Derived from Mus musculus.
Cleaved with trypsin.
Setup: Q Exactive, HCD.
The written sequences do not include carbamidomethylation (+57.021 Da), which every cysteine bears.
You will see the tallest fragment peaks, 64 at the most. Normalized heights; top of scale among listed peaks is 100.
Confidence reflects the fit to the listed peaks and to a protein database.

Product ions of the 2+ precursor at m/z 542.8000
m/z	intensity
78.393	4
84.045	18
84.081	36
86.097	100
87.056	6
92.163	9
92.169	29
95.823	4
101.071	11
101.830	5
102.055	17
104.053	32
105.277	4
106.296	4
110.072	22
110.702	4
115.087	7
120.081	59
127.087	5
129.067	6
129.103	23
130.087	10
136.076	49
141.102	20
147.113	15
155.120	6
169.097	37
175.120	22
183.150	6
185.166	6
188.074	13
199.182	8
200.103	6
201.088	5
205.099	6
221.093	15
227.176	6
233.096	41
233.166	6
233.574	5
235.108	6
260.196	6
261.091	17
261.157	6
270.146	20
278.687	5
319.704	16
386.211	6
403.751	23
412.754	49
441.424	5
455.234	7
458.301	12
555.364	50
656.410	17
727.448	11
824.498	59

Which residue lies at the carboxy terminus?
Arginine, i.e. R.

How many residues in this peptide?
The peptide is 10 residues long.

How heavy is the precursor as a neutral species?
1083.585 Da, which is the difference m/z − 1.00728 multiplied by 2.

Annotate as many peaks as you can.
| m/z | ion |
|---|---|
| 84.05 | imm. E-H2O |
| 86.10 | imm. L/I |
| 102.06 | imm. E |
| 104.05 | imm. M |
| 141.10 | PA-CO internal |
| 169.10 | PA internal |
| 175.12 | y1 |
| 233.10 | a2 |
| 261.09 | b2 |
| 270.15 | PAT internal |
| 319.70 | y6-H2O^2 |
| 403.75 | y8-H2O^2 |
| 412.75 | y8^2 |
| 555.36 | y5 |
| 656.41 | y6 |
| 727.45 | y7 |
| 824.50 | y8 |

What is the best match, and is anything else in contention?
1) MEPATPLAVR (confidence 0.99)

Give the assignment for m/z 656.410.
The m/z 656.410 peak is y6, meaning the last 6 residues (TPLAVR), charge 1+.

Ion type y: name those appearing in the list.
y1, y5, y6, y7 and y8.

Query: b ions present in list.
b2.

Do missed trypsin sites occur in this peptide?
It has none.